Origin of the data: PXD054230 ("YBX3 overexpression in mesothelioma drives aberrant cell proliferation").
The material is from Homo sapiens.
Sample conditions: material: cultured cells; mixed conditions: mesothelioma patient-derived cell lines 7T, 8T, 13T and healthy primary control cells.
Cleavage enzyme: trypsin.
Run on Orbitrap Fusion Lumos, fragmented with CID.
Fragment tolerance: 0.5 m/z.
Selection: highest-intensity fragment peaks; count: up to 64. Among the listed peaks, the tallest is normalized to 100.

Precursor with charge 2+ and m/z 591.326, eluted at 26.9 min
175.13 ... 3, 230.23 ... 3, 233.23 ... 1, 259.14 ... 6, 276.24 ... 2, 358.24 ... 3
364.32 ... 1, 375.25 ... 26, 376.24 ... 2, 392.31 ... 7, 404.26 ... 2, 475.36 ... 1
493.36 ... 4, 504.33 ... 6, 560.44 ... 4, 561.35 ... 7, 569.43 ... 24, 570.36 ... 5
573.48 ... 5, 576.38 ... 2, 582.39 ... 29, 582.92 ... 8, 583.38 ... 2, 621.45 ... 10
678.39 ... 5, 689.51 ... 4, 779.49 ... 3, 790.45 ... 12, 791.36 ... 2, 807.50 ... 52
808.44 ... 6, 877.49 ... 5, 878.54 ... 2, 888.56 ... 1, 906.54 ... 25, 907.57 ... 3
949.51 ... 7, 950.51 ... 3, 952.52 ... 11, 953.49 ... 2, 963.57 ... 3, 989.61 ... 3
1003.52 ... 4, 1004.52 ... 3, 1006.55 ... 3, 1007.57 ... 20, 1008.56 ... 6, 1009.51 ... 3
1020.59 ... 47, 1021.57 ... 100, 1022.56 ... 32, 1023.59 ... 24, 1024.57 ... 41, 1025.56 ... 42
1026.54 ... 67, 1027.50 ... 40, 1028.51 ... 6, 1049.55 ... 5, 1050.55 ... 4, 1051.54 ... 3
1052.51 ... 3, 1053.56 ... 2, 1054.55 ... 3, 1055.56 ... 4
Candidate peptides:
1. [TMTpro]-STQGEVTR (almost certain)
Elemental formula: C42[13C]7H85N13[15N]2O18; Calculated monoisotopic mass: 1180.6373 Da; Cleavages seen: 7 of 7; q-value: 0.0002; Source protein: Intercellular adhesion molecule 1 (ICAM1, P05362); Location: 461-468; Measured neutral mass: 1180.637 Da
Fragment assignments: y(1) 175.13, y(2)-NH3 259.14, y(2) 276.24, y(3)-NH3 358.24, a(1) 364.32, y(3) 375.25, y(3) 13C 376.24, b(1) 392.31, b(2)-H2O 475.36, b(2) 493.36, y(4) 504.33, y(5) 561.35, precursor-H2O++ 582.39, b(3) 621.45, b(4) 678.39, y(6) 689.51, a(5) 779.49, y(7) 790.45, y(7) 13C 791.36, b(5) 807.50, b(5) 13C 808.44, b(6)-H2O 888.56, b(6) 906.54, b(6) 13C 907.57, b(7)-H2O 989.61, b(7) 1007.57, b(7) 13C 1008.56